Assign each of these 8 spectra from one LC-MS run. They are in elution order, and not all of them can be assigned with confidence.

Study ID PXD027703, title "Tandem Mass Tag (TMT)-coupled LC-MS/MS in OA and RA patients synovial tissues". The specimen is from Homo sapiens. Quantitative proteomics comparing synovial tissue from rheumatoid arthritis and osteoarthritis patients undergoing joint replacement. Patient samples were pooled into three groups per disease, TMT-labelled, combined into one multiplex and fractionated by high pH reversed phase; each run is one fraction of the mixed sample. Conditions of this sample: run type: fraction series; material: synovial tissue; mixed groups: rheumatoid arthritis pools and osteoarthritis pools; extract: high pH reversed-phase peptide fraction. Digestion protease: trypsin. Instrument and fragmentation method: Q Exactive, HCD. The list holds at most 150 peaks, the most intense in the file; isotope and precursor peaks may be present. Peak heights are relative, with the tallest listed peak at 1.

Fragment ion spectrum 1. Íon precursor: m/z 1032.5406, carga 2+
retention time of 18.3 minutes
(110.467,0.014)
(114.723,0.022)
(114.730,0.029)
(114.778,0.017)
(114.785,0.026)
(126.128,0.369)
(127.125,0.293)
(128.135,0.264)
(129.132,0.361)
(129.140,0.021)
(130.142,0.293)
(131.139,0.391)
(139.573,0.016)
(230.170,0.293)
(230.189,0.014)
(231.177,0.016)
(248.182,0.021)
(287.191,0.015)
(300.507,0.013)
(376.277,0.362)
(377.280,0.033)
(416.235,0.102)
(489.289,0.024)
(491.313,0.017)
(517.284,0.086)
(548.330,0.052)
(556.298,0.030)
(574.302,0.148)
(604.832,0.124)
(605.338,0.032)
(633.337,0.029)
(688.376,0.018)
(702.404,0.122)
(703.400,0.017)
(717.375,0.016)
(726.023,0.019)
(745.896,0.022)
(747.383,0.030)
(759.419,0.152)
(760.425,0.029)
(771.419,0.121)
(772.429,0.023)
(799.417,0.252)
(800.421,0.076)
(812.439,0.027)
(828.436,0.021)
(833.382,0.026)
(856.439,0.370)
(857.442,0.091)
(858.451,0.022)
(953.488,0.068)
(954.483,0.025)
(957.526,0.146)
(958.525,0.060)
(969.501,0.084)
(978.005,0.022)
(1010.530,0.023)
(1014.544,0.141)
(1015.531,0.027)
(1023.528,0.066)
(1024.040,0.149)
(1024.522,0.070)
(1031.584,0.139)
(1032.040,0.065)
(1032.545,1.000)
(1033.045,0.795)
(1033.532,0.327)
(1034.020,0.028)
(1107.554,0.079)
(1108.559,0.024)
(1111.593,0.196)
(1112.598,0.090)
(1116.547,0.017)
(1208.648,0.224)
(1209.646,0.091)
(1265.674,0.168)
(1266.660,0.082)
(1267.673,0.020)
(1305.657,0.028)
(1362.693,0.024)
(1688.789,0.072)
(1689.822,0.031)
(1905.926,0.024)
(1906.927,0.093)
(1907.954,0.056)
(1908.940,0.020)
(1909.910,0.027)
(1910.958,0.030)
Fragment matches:
376.277,y1 +K(+229.16)
491.313,y2 +D
548.330,y3 +G
702.404,y5 +PG
759.419,y6 +G
957.526,y8 +PT
1014.544,y9 +G
1111.593,y10 +P
556.298,y10^2
1208.648,y11 +P
604.832,y11^2
1265.674,y12 +G
633.337,y12^2
745.896,y14^2 +PQ
287.191,b1 +(+229.16)-G
416.235,b2 +E
517.284,b3 +T
574.302,b4 +G
799.417,b6 +PQ
856.439,b7 +G
953.488,b8 +P
1107.554,b10 +PG
1305.657,b12 +PT
1362.693,b13 +G
1688.789,b17
489.289,a3
771.419,a6
1023.528,parent-H2O^2
1024.040,parent-NH3^2
1032.545,parent^2
230.170,whole tag
126.128,tag reporter
127.125,tag reporter
128.135,tag reporter
129.132,tag reporter
129.140,tag reporter
130.142,tag reporter
131.139,tag reporter
377.280,y1+i
605.338,y11^2+i
760.425,y6+i
772.429,a6+i
800.421,b6+i
857.442,b7+i
858.451,b7+2i
958.525,y8+i
1033.045,parent^2+i
1108.559,b10+i
1112.598,y10+i
1209.646,y11+i
Candidate: (+229.16)-GETGPQGPPGPTGPGGDK(+229.16) - 99%

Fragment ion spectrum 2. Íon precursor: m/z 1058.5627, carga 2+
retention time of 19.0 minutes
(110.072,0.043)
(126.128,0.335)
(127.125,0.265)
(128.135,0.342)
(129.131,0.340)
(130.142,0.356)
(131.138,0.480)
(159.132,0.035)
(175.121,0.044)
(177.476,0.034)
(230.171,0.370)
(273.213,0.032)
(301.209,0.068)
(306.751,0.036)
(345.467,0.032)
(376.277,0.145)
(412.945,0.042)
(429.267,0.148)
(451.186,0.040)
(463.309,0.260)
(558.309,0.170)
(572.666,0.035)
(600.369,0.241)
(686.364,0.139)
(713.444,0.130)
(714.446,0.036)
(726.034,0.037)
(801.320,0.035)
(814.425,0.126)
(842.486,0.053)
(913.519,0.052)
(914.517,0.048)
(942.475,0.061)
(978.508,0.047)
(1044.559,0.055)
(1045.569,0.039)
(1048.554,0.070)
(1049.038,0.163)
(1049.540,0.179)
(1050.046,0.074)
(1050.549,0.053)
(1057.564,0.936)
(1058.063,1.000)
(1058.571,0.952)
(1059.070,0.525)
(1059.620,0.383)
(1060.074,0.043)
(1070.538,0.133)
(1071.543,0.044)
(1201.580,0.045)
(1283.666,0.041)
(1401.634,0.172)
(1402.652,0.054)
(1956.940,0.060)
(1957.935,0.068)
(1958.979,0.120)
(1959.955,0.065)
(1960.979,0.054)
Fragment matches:
376.277,y1 +K(+229.16)
463.309,y2 +S
600.369,y3 +H
713.444,y4 +L
842.486,y5 +E
913.519,y6 +A
1044.559,y7 +M
301.209,b1 +(+229.16)-A
429.267,b2 +Q
558.309,b3 +E
686.364,b4 +Q
814.425,b5 +Q
942.475,b6 +Q
1070.538,b7 +Q
1201.580,b8 +M
1401.634,b10 +AE
1283.666,y9-NH3
273.213,a1
1048.554,parent-H2O^2
1049.038,parent-NH3^2
110.072,imm H
230.171,whole tag
126.128,tag reporter
127.125,tag reporter
128.135,tag reporter
129.131,tag reporter
130.142,tag reporter
131.138,tag reporter
714.446,y4+i
914.517,y6+i
1045.569,y7+i
1049.540,parent-NH3^2+i
1050.046,parent-NH3^2+2i
1050.549,parent-NH3^2+3i
1071.543,b7+i
Candidate: (+229.16)-AQEQQQQMAELHSK(+229.16) as its M+2 isotope - 99%

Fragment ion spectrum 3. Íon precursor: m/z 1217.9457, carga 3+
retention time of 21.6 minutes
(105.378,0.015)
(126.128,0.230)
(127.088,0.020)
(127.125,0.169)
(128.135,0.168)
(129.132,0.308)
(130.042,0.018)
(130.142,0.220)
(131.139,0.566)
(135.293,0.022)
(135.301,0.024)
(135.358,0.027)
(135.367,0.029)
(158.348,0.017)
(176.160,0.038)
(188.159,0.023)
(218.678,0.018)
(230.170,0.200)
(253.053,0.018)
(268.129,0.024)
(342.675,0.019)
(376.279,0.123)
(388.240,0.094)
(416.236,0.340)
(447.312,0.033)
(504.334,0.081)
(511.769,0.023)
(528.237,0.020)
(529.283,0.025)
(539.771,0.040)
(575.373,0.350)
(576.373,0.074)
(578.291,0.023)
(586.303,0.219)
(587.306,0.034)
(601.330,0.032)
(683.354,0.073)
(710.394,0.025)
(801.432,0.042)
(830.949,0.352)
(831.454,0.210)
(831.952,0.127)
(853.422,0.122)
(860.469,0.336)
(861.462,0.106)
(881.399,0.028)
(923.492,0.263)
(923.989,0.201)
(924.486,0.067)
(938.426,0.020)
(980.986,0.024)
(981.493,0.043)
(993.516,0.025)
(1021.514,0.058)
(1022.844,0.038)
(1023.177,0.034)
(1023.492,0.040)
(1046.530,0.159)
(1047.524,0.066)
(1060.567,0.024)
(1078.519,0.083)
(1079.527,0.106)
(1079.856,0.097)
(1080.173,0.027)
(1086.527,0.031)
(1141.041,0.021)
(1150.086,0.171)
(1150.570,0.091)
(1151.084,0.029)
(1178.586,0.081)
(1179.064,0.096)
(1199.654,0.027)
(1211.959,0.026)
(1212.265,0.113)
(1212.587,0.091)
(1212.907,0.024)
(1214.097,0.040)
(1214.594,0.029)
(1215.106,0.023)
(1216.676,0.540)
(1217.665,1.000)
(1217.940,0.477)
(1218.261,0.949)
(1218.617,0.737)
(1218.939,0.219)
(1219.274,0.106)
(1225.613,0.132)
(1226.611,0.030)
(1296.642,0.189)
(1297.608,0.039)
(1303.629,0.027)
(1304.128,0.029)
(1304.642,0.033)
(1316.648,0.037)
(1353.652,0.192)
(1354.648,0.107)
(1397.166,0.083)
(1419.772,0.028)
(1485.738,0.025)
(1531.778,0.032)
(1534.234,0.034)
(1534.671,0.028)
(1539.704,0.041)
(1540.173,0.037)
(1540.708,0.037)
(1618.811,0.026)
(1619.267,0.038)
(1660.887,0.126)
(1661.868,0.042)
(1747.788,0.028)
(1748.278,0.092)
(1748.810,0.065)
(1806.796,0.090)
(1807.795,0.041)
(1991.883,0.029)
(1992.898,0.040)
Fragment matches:
376.279,y1 +K(+229.16)
447.312,y2 +A
504.334,y3 +G
575.373,y4 +A
860.469,y7 +P(+15.99)GD
1046.530,y9 +GE
1150.086,y20^2
1178.586,y21^2 +G
1214.097,y22^2 +A
1618.811,y31^2
1079.527,y31^3
416.236,b2 +(+229.16)-GE
529.283,b3 +P(+15.99)
586.303,b4 +G
683.354,b5 +P
853.422,b7 +P(+15.99)G
1021.514,b9 +PA
1078.519,b10 +G
1225.613,b11 +F
1296.642,b12 +A
1353.652,b13 +G
1303.629,b24^2
388.240,a2
993.516,a9
1211.959,parent-H2O^3
1212.265,parent-NH3^3
1217.940,parent^3
268.129,internal P(+15.99)GP
230.170,whole tag
126.128,tag reporter
127.125,tag reporter
128.135,tag reporter
129.132,tag reporter
130.142,tag reporter
131.139,tag reporter
576.373,y4+i
587.306,b4+i
1047.524,y9+i
1079.856,y31^3+i
1214.594,y22^2+i
1215.106,y22^2+2i
1226.611,b11+i
1304.128,b24^2+i
1354.648,b13+i
Candidate: (+229.16)-GEP(+15.99)GPP(+15.99)GPAGFAGP(+15.99)P(+15.99)GADGQP(+15.99)GAK(+229.16)GEP(+15.99)GDAGAK(+229.16) - 75%; none of these - 25%

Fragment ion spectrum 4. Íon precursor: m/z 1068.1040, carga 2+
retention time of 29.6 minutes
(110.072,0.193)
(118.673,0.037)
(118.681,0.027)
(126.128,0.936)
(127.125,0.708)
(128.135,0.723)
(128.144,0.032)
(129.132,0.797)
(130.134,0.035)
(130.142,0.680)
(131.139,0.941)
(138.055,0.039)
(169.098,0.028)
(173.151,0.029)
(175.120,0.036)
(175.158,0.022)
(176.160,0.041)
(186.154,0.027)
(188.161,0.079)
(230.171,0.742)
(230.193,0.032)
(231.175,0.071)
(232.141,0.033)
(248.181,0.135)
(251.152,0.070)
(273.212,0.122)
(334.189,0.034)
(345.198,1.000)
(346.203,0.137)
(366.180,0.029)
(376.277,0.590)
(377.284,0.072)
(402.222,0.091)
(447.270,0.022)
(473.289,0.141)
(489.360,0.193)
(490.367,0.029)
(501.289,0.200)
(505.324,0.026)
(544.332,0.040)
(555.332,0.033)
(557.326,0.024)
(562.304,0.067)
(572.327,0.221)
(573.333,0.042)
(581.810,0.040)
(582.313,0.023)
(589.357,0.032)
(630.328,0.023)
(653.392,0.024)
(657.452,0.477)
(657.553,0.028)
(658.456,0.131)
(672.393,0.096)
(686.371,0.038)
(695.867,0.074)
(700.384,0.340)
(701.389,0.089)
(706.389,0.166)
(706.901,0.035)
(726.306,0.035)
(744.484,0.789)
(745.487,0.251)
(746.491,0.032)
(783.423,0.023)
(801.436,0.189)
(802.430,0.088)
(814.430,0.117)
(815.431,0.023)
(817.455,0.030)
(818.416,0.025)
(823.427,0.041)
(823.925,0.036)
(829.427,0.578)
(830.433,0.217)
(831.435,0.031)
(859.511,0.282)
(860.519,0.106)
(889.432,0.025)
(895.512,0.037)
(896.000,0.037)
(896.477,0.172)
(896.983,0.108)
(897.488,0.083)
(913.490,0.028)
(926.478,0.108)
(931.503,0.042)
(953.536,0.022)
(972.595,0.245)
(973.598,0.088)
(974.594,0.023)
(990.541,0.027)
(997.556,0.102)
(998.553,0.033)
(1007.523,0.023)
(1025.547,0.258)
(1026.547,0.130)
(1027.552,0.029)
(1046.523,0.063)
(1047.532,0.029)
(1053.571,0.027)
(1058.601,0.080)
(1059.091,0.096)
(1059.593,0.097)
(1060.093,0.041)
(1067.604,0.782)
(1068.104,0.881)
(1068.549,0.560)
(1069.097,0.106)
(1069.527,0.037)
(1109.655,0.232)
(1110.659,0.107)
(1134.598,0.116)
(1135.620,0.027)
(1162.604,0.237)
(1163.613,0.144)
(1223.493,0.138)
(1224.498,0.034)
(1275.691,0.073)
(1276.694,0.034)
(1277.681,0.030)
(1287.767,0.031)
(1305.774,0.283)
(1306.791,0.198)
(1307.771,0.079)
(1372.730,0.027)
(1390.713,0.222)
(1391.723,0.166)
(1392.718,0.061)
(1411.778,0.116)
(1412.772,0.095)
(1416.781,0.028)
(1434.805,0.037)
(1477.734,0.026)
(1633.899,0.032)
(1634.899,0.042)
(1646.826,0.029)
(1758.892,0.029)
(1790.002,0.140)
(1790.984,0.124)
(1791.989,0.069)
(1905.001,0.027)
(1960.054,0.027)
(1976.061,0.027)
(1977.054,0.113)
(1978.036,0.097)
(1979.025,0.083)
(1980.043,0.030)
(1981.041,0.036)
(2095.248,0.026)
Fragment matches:
376.277,y1 +K(+229.16)
489.360,y2 +I
657.452,y4 +PA
744.484,y5 +S
859.511,y6 +D
972.595,y7 +L
1109.655,y8 +H
555.332,y8^2
1305.774,y10 +PV
653.392,y10^2
1434.805,y11 +E
1633.899,y13 +AQ
817.455,y13^2
1790.002,y15 +GV
895.512,y15^2
345.198,b1 +(+229.16)-N(+0.98)
402.222,b2 +G
501.289,b3 +V
572.327,b4 +A
700.384,b5 +Q
829.427,b6 +E
926.478,b7 +P
1025.547,b8 +V
1162.604,b9 +H
581.810,b9^2
1275.691,b10 +L
1390.713,b11 +D
695.867,b11^2
1477.734,b12 +S
823.427,b14^2 +PA
1287.767,y10-H2O
814.430,b14-H2O^2
473.289,a3
544.332,a4
672.393,a5
801.436,a6
997.556,a8
1058.601,parent-H2O^2
1067.604,parent^2
169.098,internal PA
251.152,internal HL
334.189,internal PVH
366.180,internal HLD
447.270,internal PVHL
110.072,imm H
230.171,whole tag
126.128,tag reporter
127.125,tag reporter
128.135,tag reporter
129.132,tag reporter
130.134,tag reporter
130.142,tag reporter
131.139,tag reporter
231.175,whole tag+i
346.203,b1+i
377.284,y1+i
490.367,y2+i
573.333,b4+i
582.313,b9^2+i
658.456,y4+i
701.389,b5+i
745.487,y5+i
746.491,y5+2i
823.925,b14^2+i
830.433,b6+i
831.435,b6+2i
860.519,y6+i
973.598,y7+i
974.594,y7+2i
998.553,a8+i
1026.547,b8+i
1027.552,b8+2i
1068.104,parent^2+i
1110.659,y8+i
1163.613,b9+i
1276.694,b10+i
1391.723,b11+i
1392.718,b11+2i
1634.899,y13+i
Candidate: (+229.16)-N(+0.98)GVAQEPVHLDSPAIK(+229.16) as its M+1 isotope - 90%

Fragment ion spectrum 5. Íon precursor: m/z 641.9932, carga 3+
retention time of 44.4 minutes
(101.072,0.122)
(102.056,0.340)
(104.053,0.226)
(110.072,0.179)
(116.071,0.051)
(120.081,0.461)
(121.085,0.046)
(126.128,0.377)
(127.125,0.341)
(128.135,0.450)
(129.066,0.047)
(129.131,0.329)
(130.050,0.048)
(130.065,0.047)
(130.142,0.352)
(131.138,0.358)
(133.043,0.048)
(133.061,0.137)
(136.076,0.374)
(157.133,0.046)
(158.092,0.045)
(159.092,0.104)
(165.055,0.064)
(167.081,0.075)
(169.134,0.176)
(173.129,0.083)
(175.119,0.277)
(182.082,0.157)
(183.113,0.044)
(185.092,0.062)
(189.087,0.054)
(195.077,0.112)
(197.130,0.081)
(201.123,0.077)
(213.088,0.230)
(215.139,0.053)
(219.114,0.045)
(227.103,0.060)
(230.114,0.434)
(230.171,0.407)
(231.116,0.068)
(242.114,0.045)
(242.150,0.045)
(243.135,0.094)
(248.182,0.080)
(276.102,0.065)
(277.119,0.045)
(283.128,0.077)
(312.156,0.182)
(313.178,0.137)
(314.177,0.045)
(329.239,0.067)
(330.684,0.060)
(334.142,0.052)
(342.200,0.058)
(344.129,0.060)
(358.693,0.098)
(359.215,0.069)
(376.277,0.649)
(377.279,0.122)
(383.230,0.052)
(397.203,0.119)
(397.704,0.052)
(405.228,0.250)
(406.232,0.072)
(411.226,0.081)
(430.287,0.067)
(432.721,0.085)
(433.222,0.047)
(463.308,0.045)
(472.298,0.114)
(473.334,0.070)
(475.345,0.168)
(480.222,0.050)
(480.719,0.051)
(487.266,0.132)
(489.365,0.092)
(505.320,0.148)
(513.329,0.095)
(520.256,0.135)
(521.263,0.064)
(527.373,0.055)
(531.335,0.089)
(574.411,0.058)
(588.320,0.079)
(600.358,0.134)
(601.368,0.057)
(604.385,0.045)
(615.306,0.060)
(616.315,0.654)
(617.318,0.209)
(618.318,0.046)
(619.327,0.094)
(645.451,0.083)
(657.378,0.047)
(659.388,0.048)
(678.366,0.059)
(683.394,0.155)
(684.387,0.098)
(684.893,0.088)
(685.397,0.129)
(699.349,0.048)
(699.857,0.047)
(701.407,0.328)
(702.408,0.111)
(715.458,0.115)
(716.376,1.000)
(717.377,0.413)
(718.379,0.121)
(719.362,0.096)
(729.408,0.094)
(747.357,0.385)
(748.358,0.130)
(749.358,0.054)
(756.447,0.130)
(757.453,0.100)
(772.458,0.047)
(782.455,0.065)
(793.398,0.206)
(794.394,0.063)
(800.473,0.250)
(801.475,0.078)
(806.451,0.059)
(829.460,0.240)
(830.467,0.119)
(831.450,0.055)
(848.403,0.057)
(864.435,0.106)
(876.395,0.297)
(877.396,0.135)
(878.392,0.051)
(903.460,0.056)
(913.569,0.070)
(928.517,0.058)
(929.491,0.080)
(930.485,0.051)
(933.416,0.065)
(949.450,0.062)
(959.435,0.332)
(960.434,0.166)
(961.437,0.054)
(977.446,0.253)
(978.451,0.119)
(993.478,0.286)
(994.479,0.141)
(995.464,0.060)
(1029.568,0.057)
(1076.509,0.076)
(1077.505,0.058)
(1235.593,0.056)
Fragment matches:
133.061,y1 +N
230.114,y2 +P
329.239,b1 +(+229.16)-V
430.287,b2 +T
531.335,b3 +T
678.366,b4 +M(+15.99)
793.398,b5 +D
864.435,b6 +A
993.478,b7 +E
213.088,y2-NH3
513.329,b3-H2O
101.072,imm Q
102.056,imm E
104.053,imm M
120.081,imm F
230.171,whole tag
126.128,tag reporter
127.125,tag reporter
128.135,tag reporter
129.131,tag reporter
130.142,tag reporter
131.138,tag reporter
121.085,imm F+i
231.116,y2+i
794.394,b5+i
994.479,b7+i
Candidate: (+229.16)-VTTM(+15.99)DAELEFAIQPN - 99%

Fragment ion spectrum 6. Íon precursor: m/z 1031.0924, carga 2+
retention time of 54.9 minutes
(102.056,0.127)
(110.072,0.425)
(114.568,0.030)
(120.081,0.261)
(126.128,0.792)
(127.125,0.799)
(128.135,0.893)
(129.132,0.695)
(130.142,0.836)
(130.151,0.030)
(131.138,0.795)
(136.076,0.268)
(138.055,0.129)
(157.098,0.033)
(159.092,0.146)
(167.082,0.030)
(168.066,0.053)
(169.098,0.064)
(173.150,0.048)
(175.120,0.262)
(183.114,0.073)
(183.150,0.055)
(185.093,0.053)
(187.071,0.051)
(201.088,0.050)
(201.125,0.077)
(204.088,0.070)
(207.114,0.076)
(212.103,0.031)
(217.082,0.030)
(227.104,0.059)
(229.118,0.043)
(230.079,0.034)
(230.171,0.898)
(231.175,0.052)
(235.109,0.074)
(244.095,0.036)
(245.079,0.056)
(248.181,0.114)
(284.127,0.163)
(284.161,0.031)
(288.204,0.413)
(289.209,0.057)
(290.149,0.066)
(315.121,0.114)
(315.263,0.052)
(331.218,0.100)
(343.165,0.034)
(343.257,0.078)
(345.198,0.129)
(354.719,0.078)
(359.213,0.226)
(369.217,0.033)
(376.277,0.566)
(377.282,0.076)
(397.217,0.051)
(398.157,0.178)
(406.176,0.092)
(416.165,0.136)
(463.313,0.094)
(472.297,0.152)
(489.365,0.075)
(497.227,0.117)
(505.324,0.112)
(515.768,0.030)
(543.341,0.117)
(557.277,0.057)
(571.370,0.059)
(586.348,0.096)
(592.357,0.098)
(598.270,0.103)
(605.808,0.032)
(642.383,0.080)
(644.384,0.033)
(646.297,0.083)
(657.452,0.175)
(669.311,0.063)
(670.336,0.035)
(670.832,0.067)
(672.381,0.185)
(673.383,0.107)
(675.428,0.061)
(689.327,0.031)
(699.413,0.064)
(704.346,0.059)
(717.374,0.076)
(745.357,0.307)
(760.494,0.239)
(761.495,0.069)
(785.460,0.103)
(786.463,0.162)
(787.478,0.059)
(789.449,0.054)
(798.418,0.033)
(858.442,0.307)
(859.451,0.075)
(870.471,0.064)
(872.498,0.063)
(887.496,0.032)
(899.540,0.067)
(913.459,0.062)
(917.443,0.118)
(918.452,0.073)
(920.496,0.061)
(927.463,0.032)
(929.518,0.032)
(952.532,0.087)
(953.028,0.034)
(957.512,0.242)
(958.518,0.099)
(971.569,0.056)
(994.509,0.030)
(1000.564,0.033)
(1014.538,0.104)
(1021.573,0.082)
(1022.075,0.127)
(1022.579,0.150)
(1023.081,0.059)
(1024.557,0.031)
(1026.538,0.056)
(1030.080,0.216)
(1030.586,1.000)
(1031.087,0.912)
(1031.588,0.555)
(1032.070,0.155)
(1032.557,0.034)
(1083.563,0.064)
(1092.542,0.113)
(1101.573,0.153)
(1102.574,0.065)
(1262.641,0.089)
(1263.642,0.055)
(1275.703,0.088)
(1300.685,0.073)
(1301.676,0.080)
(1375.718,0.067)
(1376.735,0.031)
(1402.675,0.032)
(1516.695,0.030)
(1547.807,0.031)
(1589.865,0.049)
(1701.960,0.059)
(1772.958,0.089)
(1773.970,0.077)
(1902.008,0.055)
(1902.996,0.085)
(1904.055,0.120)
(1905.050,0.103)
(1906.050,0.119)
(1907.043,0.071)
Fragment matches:
175.120,y1 +R
288.204,y2 +L
760.494,y4 +K(+229.16)D
1275.703,y9
1701.960,y13
359.213,b1 +(+229.16)-E
472.297,b2 +L
543.341,b3 +A
672.381,b4 +E
785.460,b5 +L
872.498,b6 +S
1300.685,b10
1772.958,b12 +K(+229.16)D
971.569,y6-NH3
331.218,a1
644.384,a4
1021.573,parent-H2O^2
1022.075,parent-NH3^2
1030.586,parent^2
102.056,imm E
230.171,whole tag
126.128,tag reporter
127.125,tag reporter
128.135,tag reporter
129.132,tag reporter
130.142,tag reporter
131.138,tag reporter
231.175,whole tag+i
289.209,y2+i
673.383,b4+i
761.495,y4+i
786.463,b5+i
1022.579,parent-NH3^2+i
1023.081,parent-NH3^2+2i
1031.087,parent^2+i
1031.588,parent^2+2i
1773.970,b12+i
Candidate: (+229.16)-ELAELSAELDK(+229.16)DLR as its M+1 isotope - 99%

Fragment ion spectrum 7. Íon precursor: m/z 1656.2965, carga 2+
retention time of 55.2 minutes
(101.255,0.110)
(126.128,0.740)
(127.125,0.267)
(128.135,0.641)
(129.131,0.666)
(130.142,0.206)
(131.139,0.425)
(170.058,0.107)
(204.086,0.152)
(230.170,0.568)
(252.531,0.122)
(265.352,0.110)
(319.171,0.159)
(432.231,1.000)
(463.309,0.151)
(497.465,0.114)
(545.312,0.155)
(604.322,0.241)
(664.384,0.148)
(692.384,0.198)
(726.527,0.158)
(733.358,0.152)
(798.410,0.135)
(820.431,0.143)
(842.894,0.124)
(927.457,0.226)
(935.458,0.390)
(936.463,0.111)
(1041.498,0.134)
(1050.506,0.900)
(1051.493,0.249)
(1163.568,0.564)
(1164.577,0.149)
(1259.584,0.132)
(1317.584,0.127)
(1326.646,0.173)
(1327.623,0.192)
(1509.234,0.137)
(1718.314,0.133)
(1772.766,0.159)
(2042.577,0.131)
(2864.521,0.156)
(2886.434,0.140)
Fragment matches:
319.171,y3 +SGR
604.322,y5 +WV
733.358,y6 +E
432.231,b2 +(+229.16)-SD
545.312,b3 +L
692.384,b4 +F
820.431,b5 +Q
935.458,b6 +D
1050.506,b7 +D
1163.568,b8 +L
1326.646,b9 +Y
664.384,a4
230.170,whole tag
126.128,tag reporter
127.125,tag reporter
128.135,tag reporter
129.131,tag reporter
130.142,tag reporter
131.139,tag reporter
936.463,b6+i
1164.577,b8+i
Candidate: (+229.16)-SDLFQDDLYPDTAGPEAALEAEEWVSGR as its M+1 isotope - 90%

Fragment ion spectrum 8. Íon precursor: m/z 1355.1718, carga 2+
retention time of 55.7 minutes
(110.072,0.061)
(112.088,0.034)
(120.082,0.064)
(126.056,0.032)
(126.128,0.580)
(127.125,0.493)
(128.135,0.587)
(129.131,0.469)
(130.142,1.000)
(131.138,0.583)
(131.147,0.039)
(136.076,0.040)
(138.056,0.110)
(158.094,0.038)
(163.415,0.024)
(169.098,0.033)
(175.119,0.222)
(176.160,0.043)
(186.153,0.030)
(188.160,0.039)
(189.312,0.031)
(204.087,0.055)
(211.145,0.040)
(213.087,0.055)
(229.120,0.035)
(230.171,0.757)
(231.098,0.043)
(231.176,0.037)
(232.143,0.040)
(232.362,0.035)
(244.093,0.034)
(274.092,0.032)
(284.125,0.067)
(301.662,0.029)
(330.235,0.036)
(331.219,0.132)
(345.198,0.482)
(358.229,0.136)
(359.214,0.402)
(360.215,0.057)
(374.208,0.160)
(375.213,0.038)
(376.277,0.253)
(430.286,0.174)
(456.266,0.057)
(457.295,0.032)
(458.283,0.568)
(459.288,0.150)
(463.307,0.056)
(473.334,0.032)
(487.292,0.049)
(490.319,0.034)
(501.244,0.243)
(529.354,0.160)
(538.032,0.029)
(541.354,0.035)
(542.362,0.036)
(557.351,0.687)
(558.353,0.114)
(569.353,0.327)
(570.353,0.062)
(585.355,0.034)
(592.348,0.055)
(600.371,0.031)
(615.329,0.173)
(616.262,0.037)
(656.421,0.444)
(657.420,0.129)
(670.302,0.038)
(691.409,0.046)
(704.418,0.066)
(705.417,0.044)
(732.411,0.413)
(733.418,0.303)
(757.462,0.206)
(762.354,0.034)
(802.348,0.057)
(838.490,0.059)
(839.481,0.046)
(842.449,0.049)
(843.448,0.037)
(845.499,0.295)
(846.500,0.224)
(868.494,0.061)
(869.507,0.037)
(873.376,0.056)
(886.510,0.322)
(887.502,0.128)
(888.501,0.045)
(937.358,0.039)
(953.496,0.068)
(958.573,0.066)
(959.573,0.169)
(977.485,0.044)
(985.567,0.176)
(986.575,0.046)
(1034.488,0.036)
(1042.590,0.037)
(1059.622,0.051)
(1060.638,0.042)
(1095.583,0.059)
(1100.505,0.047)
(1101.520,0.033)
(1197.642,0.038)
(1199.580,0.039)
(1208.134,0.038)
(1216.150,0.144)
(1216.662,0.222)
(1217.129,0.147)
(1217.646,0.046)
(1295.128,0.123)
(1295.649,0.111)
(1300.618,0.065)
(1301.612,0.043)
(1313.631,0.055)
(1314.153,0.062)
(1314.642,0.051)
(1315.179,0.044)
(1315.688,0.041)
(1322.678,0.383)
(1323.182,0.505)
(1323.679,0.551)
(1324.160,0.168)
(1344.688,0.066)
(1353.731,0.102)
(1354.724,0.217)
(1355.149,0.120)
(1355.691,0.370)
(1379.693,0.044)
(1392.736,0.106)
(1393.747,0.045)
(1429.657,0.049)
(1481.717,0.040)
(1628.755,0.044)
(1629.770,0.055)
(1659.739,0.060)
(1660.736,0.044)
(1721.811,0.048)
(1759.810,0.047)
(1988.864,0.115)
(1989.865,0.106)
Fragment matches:
175.119,y1 +R
345.198,b1 +(+229.16)-D
458.283,b2 +L
557.351,b3 +V
656.421,b4 +V
757.462,b5 +T
886.510,b6 +E
985.567,b7 +V
158.094,y1-NH3
501.244,y4-CH4SO
802.348,y6-CH4SO
1199.580,y10-CH4SO
868.494,b6-H2O
1197.642,b9-H2O
430.286,a2
529.354,a3
1322.678,parent-CH4SO^2
112.088,imm R-NH3
230.171,whole tag
126.128,tag reporter
127.125,tag reporter
128.135,tag reporter
129.131,tag reporter
130.142,tag reporter
131.138,tag reporter
131.147,tag reporter
231.176,whole tag+i
459.288,b2+i
558.353,b3+i
657.420,b4+i
986.575,b7+i
1323.182,parent-CH4SO^2+i
1323.679,parent-CH4SO^2+2i
Candidate: (+229.16)-DLVVTEVTEETVNLAWDNEM(+15.99)R as its M+1 isotope - 80%; (+229.16)-DLVVTEVTEETVNLAW(+15.99)DNEMR as its M+1 isotope - 5%; none of these - 15%
Localization is not certain.